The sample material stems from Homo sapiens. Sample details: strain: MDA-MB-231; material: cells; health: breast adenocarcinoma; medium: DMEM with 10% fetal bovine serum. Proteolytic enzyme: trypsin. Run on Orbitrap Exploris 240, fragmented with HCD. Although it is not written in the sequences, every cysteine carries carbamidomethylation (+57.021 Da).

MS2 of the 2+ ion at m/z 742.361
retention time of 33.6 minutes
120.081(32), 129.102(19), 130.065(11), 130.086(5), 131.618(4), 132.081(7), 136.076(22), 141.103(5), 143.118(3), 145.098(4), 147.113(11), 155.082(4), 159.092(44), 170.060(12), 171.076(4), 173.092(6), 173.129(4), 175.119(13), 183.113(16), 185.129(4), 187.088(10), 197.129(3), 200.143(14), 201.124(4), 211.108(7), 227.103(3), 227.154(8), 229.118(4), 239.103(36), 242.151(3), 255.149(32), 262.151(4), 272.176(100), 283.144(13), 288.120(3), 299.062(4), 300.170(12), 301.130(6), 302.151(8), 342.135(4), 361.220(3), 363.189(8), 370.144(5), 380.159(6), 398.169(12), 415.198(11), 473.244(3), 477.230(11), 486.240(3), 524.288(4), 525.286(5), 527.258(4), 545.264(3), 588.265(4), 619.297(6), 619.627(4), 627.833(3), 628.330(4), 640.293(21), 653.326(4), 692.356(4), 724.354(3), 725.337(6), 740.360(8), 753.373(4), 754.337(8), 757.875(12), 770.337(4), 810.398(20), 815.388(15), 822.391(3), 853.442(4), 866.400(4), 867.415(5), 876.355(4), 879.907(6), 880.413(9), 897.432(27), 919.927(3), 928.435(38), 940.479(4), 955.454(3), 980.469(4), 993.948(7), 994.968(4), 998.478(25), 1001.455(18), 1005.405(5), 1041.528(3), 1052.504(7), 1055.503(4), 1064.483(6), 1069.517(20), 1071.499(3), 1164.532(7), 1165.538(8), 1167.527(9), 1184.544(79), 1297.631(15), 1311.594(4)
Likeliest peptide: WIDATSGIYNSEK
Posterior probability: 99%
Calculated mass: 1482.6991 Da
Bonds covered: 11 of 12
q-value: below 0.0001
Source protein: LIM domain only protein 7 (LMO7, Q8WWI1)
Position in protein: 1134-1146
Protein's organism: Homo sapiens
Observed mass: 1482.707 Da
Stretches of unproven order: S11-E12
Ions assigned:
* 272.176 = a_2
* 1184.544 = y_11
* 159.092 = Imm-W
* 897.432 = y_8
* 998.478 = y_9
* 136.076 = Imm-Y
* 640.293 = y_5
* 1069.517 = y_10
* 810.398 = y_7
* 129.102 = y_1-H2O
* 1297.631 = y_12
* 300.170 = b_2
* 477.230 = y_4
* 415.198 = b_3
* 147.113 = y_1
* 1167.527 = y_11-NH3
* 880.413 = y_8-NH3
* 363.189 = y_3
* 130.086 = y_1-NH3
* 201.124 = int ID-CO
* 753.373 = y_6
* 980.469 = y_9-H2O
* 229.118 = int ID
* 288.120 = int DAT
Probable co-eluting peptide: ATFYGEQVDYYK, 2+, precursor 742.34. Ions: b_2 173.092, y_4 588.265, y_6 815.388, y_8 1001.455, y_10 1311.594